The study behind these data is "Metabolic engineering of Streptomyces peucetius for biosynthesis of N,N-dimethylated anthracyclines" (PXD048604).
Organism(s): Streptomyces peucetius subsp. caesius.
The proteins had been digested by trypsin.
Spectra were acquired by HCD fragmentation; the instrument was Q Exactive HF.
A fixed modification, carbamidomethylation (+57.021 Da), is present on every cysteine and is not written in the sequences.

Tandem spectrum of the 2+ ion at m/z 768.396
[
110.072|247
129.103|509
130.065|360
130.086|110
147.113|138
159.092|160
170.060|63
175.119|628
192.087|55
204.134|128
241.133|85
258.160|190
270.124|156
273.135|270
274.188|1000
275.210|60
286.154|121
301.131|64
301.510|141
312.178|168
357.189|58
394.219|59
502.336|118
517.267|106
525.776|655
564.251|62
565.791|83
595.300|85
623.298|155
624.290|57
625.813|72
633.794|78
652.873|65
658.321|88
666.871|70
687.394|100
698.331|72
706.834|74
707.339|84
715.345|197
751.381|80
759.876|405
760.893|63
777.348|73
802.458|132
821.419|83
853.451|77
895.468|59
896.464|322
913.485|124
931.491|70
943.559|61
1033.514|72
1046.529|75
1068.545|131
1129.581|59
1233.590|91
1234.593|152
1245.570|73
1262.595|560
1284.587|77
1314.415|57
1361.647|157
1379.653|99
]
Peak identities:
  110.072 H immonium
  159.092 W immonium
  175.119 y_1
  258.160 a_2
  274.188 y_2
  286.154 b_2
  357.189 b_3
  517.267 y_8-17^2+
  525.776 y_8^2+
  595.300 a_5
  623.298 b_5
  625.813 y_10^2+
  687.394 y_5
  759.876 precursor-17^2+
  895.468 y_7-18
  896.464 y_7-17
  913.485 y_7
  1033.514 y_8-17
  1233.590 y_10-17
  1234.593 a_10
  1245.570 b_10-17
  1262.595 b_10
  1361.647 b_11
Candidates, best first:
1. WVAEHPERQEVR (prob. 0.90)
PTMs: none
Molecular formula: C67H102N22O20
Theoretical neutral mass: 1534.7641 Da
Matched intensity: 55%
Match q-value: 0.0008
Precursor neutral mass: 1534.777 Da